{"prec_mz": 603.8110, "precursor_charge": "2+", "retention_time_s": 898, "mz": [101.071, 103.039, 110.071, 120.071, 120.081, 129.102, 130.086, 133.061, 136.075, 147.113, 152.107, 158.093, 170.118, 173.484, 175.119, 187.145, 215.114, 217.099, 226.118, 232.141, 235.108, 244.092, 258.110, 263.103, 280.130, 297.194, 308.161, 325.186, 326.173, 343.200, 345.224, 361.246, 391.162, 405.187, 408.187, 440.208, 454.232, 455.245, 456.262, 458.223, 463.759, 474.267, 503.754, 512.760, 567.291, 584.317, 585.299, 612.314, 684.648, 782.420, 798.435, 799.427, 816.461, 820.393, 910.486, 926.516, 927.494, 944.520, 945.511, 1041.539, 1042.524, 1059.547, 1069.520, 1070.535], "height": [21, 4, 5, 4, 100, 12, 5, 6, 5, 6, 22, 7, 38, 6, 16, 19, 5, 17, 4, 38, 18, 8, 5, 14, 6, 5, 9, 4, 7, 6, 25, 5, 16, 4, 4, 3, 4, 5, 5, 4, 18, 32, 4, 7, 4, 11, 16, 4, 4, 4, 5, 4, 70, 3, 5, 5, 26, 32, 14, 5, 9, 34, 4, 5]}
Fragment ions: 175.119: y1; 232.141: y2; 345.224: y3; 474.267: y4; 816.461: y6; 944.520: y7; 1059.547: y8; 263.103: b2; 391.162: b3; 158.093: y1-NH3; 215.114: y2-NH3; 456.262: y4-H2O; 584.317: y5-H2O; 585.299: y5-NH3; 799.427: y6-NH3; 926.516: y7-H2O; 927.494: y7-NH3; 463.759: y7-H2O++; 1041.539: y8-H2O; 1042.524: y8-NH3; 235.108: a2; 244.092: internal-DQ; 258.110: internal-QE; 343.200: internal-QK(hib); 458.223: internal-DQK(hib); 101.071: imm Q; 120.081: imm F
Best candidate: FDQK(hib)QELGR [fairly high, 90%]
Elemental formula: C52H83N15O18 | Calculated mass: 1205.6041 Da | Intensity explained: 67% | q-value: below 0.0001 | Neutral mass: 1205.607 Da | Order not shown by the fragments: K4-Q5

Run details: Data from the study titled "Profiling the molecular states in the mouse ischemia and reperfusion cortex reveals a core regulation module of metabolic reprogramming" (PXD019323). The sample was taken from Mus musculus. Proteolysis: trypsin. Instrument used: Q Exactive Plus. Fragmentation used: HCD.